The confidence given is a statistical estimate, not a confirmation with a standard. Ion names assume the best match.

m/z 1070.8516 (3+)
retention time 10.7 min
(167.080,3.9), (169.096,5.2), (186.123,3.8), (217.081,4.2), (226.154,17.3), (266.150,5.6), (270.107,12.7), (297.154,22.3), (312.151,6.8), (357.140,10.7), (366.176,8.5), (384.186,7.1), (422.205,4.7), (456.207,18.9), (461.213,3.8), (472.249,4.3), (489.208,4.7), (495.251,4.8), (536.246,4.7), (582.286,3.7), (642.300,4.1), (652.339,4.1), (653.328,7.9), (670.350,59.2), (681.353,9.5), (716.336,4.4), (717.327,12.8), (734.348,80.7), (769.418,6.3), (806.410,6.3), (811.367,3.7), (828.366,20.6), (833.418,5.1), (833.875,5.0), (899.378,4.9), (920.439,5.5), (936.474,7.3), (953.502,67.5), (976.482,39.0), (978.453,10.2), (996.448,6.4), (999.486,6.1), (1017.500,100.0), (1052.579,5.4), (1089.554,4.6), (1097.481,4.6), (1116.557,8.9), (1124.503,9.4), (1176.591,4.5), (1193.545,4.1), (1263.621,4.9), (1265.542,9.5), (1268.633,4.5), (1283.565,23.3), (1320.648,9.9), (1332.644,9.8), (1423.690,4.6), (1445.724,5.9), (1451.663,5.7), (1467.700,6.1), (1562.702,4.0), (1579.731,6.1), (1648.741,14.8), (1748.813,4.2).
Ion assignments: [(422.205, "y4"), (536.246, "y5 +N"), (734.348, "y7 +PT"), (833.418, "y8 +V"), (920.439, "y9 +S"), (1017.500, "y10 +P"), (1116.557, "y11 +V"), (1332.644, "y13 +SE"), (1445.724, "y14 +L"), (456.207, "b5"), (681.353, "b7 +PK"), (1283.565, "b13"), (1451.663, "b15 +PA"), (1579.731, "b16 +Q"), (833.875, "b17^2 +S"), (1423.690, "b29^2"), (472.249, "y5-CH4SO"), (670.350, "y7-CH4SO"), (716.336, "y7-H2O"), (717.327, "y7-NH3"), (769.418, "y8-CH4SO"), (953.502, "y10-CH4SO"), (999.486, "y10-H2O"), (1320.648, "y26-H2O^2"), (169.096, "b2-H2O"), (1265.542, "b13-H2O"), (1562.702, "b16-NH3"), (1648.741, "b17-H2O"), (1748.813, "b18-NH3"), (217.081, "internal-SE"), (226.154, "internal-PK"), (270.107, "internal-GPD"), (297.154, "internal-PAQ"), (357.140, "internal-SGPD"), (384.186, "internal-SPAQ")]
Sequence: VSGPDPKPGSNC(cam)SPAQSVLSEVPSVPTNGM(ox)AK - 0.99
Mods: carbamidomethylation on C12 and oxidation on M30
Molecular formula: C134H220N38O49S2
Share of listed intensity explained: 74%
Bond coverage: 16 of 31
Measured neutral mass: 3209.533 Da
Residues whose order the peaks leave open: V1-D5, P6-K7, P8-S13, P14-A15, S20-E21, P26-T27, M30-K32

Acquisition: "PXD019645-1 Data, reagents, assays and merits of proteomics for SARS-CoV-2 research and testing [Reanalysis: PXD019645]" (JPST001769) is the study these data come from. Digestion: trypsin. Spectra were acquired on Orbitrap Fusion Lumos.